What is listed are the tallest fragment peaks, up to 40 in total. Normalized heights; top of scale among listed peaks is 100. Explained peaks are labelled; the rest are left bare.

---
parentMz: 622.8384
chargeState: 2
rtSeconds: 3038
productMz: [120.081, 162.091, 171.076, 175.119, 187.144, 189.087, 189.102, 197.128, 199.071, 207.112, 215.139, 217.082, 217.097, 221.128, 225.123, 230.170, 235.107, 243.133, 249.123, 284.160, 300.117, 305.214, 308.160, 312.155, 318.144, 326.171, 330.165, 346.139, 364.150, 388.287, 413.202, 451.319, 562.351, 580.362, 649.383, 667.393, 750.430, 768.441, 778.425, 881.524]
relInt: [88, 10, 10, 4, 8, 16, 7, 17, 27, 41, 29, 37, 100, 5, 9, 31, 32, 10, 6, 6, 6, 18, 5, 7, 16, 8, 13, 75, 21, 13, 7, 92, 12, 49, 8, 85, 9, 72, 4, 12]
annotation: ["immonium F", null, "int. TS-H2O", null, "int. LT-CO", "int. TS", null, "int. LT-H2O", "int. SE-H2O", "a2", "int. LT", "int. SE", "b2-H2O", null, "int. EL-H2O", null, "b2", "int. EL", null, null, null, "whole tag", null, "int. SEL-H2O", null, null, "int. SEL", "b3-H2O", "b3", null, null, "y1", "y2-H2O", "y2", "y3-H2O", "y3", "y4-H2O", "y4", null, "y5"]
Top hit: FSELTSEK(tmtpro) (confidence 99%)
Modified residues: a TMTpro tag on K8; Molecular formula: C49[13C]7H90N10[15N]2O19; Error: +0.1 ppm; Matched intensity: 87%; From protein: T-complex protein 1 subunit epsilon (Cct5, P80316); Position in protein: 345-352; Species: Mus musculus; Precursor neutral mass: 1243.662 Da

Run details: The sample was prepared from Mus musculus. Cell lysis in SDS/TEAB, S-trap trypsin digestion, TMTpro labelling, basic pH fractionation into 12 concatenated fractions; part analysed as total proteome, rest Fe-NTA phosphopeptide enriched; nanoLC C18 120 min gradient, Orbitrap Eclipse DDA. Experimental condition: material: chondrocytes; extract: total protein (unenriched); fraction: 05. The protease here was trypsin.